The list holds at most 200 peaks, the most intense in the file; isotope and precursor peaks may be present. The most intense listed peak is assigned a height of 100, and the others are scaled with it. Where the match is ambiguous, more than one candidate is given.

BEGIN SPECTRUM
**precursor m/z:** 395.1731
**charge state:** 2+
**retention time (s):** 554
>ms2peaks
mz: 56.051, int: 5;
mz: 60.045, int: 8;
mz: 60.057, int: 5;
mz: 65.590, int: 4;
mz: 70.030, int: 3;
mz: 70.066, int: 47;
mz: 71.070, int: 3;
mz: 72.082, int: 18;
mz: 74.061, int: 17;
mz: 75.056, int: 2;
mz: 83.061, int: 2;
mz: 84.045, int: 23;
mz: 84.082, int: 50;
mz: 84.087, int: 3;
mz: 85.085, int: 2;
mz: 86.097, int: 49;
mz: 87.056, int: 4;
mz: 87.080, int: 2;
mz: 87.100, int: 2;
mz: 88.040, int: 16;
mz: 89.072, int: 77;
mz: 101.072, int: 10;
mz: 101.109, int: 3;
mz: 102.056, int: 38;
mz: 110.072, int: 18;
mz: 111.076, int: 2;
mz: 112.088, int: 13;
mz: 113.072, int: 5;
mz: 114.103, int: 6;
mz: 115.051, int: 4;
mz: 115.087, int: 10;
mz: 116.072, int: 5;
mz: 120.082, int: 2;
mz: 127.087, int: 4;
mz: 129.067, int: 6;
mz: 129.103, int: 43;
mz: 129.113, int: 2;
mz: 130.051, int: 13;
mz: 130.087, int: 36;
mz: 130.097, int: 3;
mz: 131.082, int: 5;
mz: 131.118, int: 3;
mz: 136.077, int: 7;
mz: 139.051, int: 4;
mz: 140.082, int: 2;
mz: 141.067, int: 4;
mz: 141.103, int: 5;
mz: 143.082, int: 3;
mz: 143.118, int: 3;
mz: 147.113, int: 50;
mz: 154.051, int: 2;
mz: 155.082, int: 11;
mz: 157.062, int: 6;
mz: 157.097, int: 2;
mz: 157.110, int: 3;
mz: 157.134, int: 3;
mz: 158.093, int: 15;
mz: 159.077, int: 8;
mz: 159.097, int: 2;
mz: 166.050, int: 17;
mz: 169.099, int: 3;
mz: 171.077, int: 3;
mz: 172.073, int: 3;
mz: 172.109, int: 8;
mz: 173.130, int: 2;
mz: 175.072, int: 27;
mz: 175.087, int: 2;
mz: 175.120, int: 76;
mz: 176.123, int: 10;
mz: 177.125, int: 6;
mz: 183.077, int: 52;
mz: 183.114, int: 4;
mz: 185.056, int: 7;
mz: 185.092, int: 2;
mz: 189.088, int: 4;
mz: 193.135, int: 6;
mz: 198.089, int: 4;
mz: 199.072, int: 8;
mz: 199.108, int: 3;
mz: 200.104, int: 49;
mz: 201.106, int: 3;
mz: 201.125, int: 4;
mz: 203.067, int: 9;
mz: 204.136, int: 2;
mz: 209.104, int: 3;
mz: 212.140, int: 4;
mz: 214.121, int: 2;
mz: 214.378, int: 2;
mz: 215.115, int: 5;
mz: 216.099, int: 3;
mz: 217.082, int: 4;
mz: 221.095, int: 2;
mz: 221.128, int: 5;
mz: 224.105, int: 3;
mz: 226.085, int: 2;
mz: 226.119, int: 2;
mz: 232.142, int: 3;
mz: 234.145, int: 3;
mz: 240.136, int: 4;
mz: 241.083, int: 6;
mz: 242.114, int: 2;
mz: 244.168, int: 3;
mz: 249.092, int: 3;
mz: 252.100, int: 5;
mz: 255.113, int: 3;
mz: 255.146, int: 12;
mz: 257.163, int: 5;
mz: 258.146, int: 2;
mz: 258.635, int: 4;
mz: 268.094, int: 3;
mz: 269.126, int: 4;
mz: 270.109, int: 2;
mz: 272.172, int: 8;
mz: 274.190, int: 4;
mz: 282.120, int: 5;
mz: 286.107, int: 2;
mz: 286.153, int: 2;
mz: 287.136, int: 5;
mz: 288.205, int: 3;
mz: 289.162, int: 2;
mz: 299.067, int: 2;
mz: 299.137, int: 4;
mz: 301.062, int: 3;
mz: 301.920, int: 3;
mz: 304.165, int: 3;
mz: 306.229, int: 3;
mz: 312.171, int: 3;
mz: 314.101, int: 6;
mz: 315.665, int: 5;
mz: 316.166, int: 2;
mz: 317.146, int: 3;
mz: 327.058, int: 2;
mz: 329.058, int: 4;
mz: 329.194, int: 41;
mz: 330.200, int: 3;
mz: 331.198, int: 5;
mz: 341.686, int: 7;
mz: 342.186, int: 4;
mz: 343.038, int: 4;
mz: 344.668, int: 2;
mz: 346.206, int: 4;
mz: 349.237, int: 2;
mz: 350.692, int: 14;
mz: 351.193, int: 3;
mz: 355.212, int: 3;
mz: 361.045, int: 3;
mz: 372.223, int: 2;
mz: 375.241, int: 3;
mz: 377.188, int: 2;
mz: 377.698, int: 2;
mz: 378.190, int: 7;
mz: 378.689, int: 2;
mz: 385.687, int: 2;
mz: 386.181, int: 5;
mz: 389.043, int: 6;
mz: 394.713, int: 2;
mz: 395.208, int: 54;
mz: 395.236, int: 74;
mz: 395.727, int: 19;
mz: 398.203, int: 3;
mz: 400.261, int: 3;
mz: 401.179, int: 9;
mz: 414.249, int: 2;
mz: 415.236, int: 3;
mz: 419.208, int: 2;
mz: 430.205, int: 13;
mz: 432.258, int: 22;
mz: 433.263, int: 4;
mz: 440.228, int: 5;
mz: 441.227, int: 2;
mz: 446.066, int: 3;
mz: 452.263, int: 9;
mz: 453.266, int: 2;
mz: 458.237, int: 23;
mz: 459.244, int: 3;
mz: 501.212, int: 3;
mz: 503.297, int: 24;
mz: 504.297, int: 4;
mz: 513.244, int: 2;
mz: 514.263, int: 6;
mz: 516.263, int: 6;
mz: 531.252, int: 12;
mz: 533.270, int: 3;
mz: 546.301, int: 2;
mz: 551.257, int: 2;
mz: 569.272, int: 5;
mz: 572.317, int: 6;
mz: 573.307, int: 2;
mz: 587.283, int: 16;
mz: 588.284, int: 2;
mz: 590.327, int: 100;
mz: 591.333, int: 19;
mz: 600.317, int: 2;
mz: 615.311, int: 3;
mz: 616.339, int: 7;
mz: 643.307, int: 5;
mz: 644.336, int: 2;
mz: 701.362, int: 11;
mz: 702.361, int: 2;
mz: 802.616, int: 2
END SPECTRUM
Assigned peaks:
mz,ion
175.120,y1
272.172,y2
329.194,y3
458.237,y4
587.283,y5
203.067,b2
157.110,y1-H2O
158.093,y1-NH3
255.146,y2-NH3
312.171,y3-NH3
440.228,y4-H2O
569.272,y5-H2O
185.056,b2-H2O
314.101,b3-H2O
88.040,a1
175.072,a2
60.045,imm(S)
70.066,imm(P)
84.045,imm(E-H2O)
102.056,imm(E)
112.088,imm(R-NH3)
129.113,imm(R)
71.070,imm(P) M+1
159.097,y1-NH3 M+1
176.123,y1 M+1
330.200,y3 M+1
441.227,y4-H2O M+1
459.244,y4 M+1
588.284,y5 M+1
Ranking:
  DSEEGPR (prob. 98%)
PTMs: none
Formula: C30H48N10O15
Theoretical neutral mass: 788.3301 Da
Error: +2.0 ppm
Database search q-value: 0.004
Source protein: Hepatoma-derived growth factor-related protein 2 (HDGFL2, Q7Z4V5)
Location: 624-630
Protein's organism: Homo sapiens
Measured neutral mass: 788.332 Da

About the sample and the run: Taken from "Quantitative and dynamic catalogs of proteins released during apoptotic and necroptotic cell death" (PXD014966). The sample under study is from Homo sapiens. Sample conditions: time: 7 h; method: label-free. Digestion: trypsin. Fragmentation mode: HCD.